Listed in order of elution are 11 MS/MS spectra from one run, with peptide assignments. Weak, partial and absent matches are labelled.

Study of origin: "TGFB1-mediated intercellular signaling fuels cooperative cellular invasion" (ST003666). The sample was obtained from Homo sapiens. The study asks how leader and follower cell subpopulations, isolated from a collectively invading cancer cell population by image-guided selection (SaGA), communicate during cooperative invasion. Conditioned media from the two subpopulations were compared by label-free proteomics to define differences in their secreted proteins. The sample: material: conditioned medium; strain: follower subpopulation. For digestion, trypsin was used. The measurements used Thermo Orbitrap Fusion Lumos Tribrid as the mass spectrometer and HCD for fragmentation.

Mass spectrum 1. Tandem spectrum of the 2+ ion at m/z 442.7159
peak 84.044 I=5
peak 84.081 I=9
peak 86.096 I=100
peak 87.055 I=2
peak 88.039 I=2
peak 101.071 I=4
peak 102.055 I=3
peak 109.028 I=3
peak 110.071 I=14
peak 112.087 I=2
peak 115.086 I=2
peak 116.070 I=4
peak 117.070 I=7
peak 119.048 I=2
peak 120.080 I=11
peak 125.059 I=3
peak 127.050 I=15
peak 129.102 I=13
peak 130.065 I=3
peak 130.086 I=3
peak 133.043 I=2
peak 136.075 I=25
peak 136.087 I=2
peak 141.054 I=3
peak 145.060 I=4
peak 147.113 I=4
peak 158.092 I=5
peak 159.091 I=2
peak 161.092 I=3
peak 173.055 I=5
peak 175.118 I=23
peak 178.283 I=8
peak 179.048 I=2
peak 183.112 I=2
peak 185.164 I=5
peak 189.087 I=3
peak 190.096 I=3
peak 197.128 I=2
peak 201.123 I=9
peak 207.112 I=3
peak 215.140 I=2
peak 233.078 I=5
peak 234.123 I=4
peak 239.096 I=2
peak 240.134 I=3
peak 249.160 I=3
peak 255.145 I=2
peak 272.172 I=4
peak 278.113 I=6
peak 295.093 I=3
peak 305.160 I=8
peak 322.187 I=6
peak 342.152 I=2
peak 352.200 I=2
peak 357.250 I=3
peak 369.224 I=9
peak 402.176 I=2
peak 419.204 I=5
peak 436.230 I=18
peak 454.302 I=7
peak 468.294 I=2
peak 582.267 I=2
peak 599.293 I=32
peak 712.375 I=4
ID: GDIYNFR (confidence 0.99)
Error: -1.8 ppm
Protein: Adhesion G-protein coupled receptor G6 (ADGRG6, Q86SQ4)
Taxon: Homo sapiens
Peak labels: 175.118 = y1; 322.187 = y2; 436.230 = y3; 599.293 = y4; 712.375 = y5; 173.055 = b2; 158.092 = y1-NH3; 305.160 = y2-NH3; 419.204 = y3-NH3; 582.267 = y4-NH3; 145.060 = a2; 278.113 = internal YN; 86.096 = immonium L/I; 87.055 = immonium N; 88.039 = immonium D; 112.087 = immonium R-NH3; 120.080 = immonium F; 136.075 = immonium Y

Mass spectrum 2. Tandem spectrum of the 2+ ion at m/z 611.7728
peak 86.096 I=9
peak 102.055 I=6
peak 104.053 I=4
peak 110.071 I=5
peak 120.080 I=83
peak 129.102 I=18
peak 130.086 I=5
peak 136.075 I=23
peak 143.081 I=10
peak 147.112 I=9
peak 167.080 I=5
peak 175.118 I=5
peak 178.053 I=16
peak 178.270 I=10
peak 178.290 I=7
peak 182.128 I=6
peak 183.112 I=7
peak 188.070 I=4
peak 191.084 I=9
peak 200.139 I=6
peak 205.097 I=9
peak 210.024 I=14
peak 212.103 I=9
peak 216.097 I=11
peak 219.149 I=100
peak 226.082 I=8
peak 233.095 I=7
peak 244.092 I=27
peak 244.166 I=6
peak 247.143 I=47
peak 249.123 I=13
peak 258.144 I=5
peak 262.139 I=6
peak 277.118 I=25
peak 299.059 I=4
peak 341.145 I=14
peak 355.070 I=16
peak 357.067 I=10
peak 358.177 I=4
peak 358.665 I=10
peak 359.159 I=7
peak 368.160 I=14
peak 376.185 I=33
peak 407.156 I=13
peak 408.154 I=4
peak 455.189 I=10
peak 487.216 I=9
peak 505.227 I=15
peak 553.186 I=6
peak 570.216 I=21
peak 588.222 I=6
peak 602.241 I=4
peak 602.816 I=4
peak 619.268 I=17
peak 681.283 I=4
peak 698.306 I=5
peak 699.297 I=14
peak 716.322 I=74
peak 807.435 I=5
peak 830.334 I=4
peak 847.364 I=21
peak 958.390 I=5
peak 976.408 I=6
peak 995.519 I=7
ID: VFEMPNENDK (confidence 0.99)
Error: -2.1 ppm
Protein: Vesicle-associated membrane protein-associated protein A (VAPA, Q9P0L0)
Taxon: Homo sapiens
Peak labels: 147.112 = y1; 262.139 = y2; 505.227 = y4; 619.268 = y5; 716.322 = y6; 358.665 = y6(2+); 976.408 = y8; 247.143 = b2; 376.185 = b3; 847.364 = b7; 129.102 = y1-H2O; 130.086 = y1-NH3; 359.159 = y3-NH3; 487.216 = y4-H2O; 602.241 = y5-NH3; 698.306 = y6-H2O; 699.297 = y6-NH3; 958.390 = y8-H2O; 358.177 = b3-H2O; 830.334 = b7-NH3; 219.149 = a2; 212.103 = internal PN; 216.097 = internal NE-CO; 226.082 = internal NE-H2O; 244.092 = internal NE; 249.123 = internal FE-CO; 277.118 = internal FE; 341.145 = internal PNE; 455.189 = internal PNEN; 570.216 = internal PNEND; 102.055 = immonium E; 104.053 = immonium M; 120.080 = immonium F

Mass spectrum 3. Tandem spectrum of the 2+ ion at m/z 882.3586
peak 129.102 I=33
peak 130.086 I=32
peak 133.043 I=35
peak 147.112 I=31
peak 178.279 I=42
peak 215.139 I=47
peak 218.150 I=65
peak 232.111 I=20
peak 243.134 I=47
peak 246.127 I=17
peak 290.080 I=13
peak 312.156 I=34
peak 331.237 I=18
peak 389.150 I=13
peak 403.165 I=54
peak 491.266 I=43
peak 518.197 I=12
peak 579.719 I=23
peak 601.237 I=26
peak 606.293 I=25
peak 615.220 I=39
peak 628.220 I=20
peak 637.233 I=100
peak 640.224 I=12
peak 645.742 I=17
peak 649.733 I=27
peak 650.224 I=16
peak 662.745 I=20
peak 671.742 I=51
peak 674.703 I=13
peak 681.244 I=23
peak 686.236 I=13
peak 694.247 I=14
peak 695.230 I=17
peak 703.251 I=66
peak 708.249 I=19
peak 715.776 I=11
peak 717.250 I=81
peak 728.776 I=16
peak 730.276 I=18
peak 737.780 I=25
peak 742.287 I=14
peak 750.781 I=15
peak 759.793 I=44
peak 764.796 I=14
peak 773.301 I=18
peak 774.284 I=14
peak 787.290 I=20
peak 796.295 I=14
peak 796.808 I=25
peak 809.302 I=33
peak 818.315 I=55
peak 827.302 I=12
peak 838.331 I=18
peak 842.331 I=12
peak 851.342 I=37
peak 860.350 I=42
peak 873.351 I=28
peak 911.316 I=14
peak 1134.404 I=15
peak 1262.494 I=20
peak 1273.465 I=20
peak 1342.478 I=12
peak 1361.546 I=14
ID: IEC(cam)VSAETTEDC(cam)IAK and a calcium ion in place of two protons (+37.947 Da), position not fixed by the fragments (confidence 0.90)
Protein: Serotransferrin (TF, P02787)
Taxon: Homo sapiens
Peak labels: 147.112 = y1; 218.150 = y2; 331.237 = y3; 491.266 = y4; 606.293 = y5; 1262.494 = y11; 1361.546 = y12; 243.134 = b2; 403.165 = b3; 827.302 = b7; 1273.465 = b11; 129.102 = y1-H2O; 130.086 = y1-NH3; 579.719 = y10-NH3(2+); 215.139 = a2; 873.351 = prec-H2O(2+); 389.150 = internal EC(cam)V; 518.197 = internal EDC(cam)I; 133.043 = immonium C(cam)

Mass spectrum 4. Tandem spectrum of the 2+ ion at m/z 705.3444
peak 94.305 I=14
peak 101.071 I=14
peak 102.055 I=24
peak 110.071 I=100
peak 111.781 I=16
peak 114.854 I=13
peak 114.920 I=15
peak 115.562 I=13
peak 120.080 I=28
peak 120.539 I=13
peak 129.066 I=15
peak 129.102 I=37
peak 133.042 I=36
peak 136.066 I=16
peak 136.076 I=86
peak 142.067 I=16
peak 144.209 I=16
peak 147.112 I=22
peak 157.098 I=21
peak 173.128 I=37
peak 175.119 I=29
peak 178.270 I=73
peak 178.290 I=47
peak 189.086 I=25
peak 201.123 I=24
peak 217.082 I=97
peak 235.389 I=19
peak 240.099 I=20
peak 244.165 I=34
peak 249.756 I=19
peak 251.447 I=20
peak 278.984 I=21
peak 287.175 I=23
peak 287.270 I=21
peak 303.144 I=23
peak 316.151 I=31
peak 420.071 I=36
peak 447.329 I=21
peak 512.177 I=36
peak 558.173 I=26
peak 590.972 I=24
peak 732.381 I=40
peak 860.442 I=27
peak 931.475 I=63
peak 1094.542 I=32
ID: SEVYAQLC(cam)NVAR (confidence 0.99)
Error: -1.9 ppm
Protein: Latent-transforming growth factor beta-binding protein 2 (LTBP2, Q14767)
Taxon: Homo sapiens
Peak labels: 175.119 = y1; 732.381 = y6; 860.442 = y7; 931.475 = y8; 1094.542 = y9; 217.082 = b2; 316.151 = b3; 189.086 = a2; 101.071 = immonium Q; 102.055 = immonium E; 133.042 = immonium C(cam); 136.076 = immonium Y

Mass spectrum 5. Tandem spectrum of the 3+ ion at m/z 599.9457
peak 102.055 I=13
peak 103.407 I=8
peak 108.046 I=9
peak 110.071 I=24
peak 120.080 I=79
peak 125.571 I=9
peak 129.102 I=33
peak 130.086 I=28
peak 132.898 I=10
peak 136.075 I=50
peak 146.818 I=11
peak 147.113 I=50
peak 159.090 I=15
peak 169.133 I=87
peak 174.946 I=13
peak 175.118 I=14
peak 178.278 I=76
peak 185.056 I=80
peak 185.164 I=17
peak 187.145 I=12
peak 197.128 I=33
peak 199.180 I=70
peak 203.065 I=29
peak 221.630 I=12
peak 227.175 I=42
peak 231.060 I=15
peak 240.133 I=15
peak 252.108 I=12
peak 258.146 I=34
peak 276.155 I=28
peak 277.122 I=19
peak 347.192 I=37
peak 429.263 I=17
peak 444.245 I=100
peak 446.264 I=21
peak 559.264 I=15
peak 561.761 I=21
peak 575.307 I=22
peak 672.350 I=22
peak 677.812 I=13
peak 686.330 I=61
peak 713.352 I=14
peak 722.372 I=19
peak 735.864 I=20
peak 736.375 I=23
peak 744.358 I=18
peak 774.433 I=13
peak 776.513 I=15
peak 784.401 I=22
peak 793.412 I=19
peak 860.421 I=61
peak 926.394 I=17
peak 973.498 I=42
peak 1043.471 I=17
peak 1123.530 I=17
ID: unknown

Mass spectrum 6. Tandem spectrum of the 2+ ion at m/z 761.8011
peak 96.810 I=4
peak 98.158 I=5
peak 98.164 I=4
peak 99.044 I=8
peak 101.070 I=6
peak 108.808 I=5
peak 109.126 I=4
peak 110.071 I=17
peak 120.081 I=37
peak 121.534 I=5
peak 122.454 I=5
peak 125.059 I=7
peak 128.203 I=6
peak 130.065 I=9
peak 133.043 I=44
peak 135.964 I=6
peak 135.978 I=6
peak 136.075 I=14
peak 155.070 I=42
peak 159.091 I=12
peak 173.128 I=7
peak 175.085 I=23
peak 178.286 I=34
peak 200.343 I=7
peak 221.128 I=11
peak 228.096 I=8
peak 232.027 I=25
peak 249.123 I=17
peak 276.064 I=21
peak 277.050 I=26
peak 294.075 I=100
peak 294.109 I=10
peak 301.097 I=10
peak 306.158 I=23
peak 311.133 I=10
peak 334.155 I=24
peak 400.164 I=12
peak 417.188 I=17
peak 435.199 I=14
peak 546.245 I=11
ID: FWTFETGC(cam)TVC(cam)D (confidence 0.55)
Peak labels: 294.075 = y2; 334.155 = b2; 435.199 = b3; 276.064 = y2-H2O; 417.188 = b3-H2O; 306.158 = a2; 120.081 = immonium F; 133.043 = immonium C(cam); 159.091 = immonium W

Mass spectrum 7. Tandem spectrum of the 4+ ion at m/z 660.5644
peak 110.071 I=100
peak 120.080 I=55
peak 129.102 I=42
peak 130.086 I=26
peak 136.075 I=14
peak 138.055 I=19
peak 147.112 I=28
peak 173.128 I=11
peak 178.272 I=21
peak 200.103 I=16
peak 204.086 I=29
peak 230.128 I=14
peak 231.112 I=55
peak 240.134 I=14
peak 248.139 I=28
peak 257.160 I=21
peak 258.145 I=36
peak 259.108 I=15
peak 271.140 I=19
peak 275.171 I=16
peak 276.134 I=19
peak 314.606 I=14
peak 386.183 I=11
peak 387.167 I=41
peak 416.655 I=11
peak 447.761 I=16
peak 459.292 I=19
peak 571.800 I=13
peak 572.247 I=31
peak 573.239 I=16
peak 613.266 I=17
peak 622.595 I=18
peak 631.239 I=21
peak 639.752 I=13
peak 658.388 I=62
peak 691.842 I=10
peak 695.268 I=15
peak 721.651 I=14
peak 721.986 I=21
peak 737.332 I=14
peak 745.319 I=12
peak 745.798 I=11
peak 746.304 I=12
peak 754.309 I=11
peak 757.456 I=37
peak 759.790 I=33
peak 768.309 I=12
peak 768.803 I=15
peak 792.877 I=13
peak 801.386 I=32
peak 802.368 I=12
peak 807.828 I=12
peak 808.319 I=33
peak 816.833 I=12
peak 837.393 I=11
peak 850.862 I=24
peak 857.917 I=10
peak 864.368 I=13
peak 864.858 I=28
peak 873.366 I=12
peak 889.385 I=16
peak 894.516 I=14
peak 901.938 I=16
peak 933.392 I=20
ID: QFQADFTSLSDQEPLHVAQALQK with a calcium ion in place of two protons (+37.947 Da); the site is not settled (confidence 0.40)
Peak labels: 147.112 = y1; 275.171 = y2; 459.292 = y4; 658.388 = y6; 757.456 = y7; 894.516 = y8; 447.761 = y8(2+); 801.386 = y14(2+); 276.134 = b2; 737.332 = b6; 129.102 = y1-H2O; 130.086 = y1-NH3; 257.160 = y2-H2O; 258.145 = y2-NH3; 792.877 = y14-NH3(2+); 259.108 = b2-NH3; 386.183 = b3-H2O; 387.167 = b3-NH3; 572.247 = b5-H2O; 933.392 = b16-NH3(2+); 248.139 = a2; 200.103 = internal QA; 271.140 = internal AQA; 110.071 = immonium H; 120.080 = immonium F

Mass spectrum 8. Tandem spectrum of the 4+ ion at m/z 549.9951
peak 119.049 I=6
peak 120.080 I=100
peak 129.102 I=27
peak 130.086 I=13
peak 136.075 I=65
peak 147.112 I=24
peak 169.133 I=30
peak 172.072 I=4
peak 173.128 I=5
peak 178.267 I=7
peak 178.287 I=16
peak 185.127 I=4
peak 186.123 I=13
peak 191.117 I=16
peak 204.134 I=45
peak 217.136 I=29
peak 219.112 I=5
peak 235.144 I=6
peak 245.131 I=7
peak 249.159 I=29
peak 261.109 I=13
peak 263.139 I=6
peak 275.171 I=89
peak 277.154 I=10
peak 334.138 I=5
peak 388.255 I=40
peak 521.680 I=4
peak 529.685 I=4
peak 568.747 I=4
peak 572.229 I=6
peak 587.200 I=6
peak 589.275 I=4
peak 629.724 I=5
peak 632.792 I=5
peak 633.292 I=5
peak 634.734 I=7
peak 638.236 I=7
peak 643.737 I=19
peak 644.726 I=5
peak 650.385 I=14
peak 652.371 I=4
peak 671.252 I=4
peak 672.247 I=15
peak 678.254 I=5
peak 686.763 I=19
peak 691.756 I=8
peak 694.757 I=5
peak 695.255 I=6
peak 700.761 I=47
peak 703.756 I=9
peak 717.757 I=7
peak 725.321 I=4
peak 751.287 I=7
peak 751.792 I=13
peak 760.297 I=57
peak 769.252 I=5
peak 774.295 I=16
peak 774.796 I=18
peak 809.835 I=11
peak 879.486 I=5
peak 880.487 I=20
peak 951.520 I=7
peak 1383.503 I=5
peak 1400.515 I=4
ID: IMNGEADAMSLDGGFVYIAGK with a calcium ion in place of two protons (+37.947 Da); the site is not settled (confidence 0.40)
Peak labels: 147.112 = y1; 204.134 = y2; 275.171 = y3; 388.255 = y4; 650.385 = y6; 245.131 = b2; 769.252 = b7; 1400.515 = b14; 129.102 = y1-H2O; 130.086 = y1-NH3; 186.123 = y2-H2O; 217.136 = a2; 172.072 = internal NG; 185.127 = internal IA; 235.144 = internal VY-CO; 249.159 = internal YI-CO; 263.139 = internal VY; 277.154 = internal YI; 120.080 = immonium F; 136.075 = immonium Y

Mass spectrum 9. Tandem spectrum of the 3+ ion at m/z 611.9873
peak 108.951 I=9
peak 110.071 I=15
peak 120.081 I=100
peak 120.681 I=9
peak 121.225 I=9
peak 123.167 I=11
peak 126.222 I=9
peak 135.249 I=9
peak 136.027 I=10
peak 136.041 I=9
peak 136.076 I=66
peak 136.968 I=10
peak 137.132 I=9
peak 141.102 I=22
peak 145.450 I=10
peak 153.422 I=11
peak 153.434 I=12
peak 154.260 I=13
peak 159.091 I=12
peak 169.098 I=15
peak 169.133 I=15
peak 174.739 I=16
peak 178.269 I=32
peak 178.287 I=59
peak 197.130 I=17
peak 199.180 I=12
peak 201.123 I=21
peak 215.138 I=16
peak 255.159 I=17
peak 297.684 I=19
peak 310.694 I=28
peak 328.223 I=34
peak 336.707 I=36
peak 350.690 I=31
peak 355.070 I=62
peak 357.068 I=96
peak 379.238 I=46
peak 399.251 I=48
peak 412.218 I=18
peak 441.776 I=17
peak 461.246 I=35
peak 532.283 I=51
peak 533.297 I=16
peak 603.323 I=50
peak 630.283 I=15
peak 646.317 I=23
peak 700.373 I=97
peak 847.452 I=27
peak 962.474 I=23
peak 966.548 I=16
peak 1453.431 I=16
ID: FSPSNIILDFPAAGSAAR (confidence 0.90)
Error: -1.1 ppm
Protein: Sulfhydryl oxidase 1 (QSOX1, O00391)
Taxon: Homo sapiens
Peak labels: 461.246 = y5; 532.283 = y6; 603.323 = y7; 700.373 = y8; 350.690 = y8(2+); 847.452 = y9; 962.474 = y10; 646.317 = b6; 412.218 = internal PSNI; 120.081 = immonium F

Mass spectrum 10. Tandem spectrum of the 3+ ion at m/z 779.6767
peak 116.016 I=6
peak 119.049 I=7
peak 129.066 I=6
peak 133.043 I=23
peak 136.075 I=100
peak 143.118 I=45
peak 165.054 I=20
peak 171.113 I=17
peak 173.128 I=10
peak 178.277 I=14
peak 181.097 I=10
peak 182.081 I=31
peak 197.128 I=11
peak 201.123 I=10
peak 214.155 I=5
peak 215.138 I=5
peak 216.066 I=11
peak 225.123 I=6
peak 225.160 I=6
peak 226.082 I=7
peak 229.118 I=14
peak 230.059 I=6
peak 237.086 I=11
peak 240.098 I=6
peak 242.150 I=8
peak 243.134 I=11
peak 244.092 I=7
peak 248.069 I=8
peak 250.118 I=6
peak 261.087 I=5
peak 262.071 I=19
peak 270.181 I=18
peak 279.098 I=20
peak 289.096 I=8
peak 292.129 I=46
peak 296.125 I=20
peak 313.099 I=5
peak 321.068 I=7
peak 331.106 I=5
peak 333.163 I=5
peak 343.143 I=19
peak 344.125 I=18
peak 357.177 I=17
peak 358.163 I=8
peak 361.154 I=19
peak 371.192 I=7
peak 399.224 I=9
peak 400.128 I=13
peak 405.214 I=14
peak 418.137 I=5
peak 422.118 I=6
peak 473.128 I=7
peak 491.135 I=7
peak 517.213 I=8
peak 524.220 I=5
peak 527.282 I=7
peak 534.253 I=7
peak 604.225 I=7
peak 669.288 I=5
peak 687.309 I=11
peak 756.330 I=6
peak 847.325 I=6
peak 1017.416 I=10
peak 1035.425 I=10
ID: GIVEQC(cam)C(cam)TSIC(cam)SLYQLENY (confidence 0.90)
Error: -1.7 ppm
Protein: Insulin (INS, P01308)
Taxon: Homo sapiens
Peak labels: 182.081 = y1; 296.125 = y2; 171.113 = b2; 270.181 = b3; 399.224 = b4; 527.282 = b5; 687.309 = b6; 1035.425 = b9; 279.098 = y2-NH3; 1017.416 = b9-H2O; 143.118 = a2; 343.143 = internal SIC(cam)-H2O; 357.177 = internal VEQ; 361.154 = internal SIC(cam); 371.192 = internal QLE; 400.128 = internal EQC(cam)-H2O; 405.214 = internal LYQ; 418.137 = internal EQC(cam); 422.118 = internal C(cam)C(cam)T; 524.220 = internal C(cam)SLY; 534.253 = internal YQLE; 133.043 = immonium C(cam); 136.075 = immonium Y

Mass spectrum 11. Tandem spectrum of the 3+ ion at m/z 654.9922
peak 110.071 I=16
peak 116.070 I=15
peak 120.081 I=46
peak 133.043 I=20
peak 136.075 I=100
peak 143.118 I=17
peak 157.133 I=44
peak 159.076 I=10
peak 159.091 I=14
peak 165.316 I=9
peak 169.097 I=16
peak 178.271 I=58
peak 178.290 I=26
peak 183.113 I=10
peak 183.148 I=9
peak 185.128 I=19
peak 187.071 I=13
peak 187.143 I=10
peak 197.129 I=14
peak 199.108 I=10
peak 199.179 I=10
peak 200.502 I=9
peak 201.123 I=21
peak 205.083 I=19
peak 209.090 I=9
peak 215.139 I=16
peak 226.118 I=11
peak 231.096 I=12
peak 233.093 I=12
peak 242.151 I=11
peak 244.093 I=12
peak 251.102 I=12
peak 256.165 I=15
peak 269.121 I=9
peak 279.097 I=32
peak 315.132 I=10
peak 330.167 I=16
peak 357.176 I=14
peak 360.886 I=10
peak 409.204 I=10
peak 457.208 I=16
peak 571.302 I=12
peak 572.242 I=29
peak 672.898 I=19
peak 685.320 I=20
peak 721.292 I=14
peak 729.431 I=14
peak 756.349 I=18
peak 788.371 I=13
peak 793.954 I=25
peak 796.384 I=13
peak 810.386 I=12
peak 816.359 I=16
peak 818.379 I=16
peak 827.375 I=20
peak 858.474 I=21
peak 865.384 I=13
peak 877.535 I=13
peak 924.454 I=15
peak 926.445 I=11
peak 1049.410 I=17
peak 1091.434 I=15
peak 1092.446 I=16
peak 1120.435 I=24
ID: AIAANEADAVTLDAGLVYDA (confidence 0.75)
Peak labels: 205.083 = y2; 185.128 = b2; 256.165 = b3; 756.349 = b8; 827.375 = b9; 926.445 = b10; 187.071 = y2-H2O; 157.133 = a2; 244.093 = internal DAG; 330.167 = internal TLD; 357.176 = internal ADAV; 136.075 = immonium Y